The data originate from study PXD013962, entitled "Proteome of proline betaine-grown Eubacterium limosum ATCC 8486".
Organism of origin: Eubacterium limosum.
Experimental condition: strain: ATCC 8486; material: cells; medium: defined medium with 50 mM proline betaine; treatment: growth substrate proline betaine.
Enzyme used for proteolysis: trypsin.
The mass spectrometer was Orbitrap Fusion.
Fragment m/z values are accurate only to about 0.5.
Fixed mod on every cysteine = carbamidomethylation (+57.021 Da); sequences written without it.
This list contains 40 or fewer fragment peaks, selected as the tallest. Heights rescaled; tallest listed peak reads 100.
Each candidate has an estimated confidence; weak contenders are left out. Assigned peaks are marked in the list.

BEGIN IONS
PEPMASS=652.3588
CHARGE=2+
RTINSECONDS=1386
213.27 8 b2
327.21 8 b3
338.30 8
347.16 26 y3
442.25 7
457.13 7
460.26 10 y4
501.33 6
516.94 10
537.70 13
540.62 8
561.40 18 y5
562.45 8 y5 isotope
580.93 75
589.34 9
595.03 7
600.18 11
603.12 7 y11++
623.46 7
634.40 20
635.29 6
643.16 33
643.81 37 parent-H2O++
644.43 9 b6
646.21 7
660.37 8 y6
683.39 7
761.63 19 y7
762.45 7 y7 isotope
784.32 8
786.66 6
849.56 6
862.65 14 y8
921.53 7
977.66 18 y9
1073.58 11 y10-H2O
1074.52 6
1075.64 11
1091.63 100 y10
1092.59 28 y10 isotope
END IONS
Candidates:
- VINDTTVTIAEK: 0.99
Modified residues: none
Monoisotopic mass: 1302.7031 Da
Intensity explained: 54%
Cleavages seen: 9 of 11
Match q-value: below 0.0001
Protein match: Large ribosomal subunit protein bL9 (rplI, A0AAC9QS73)
Location: 71-82
Organism: Eubacterium limosum
Order taken from the database: A10-K12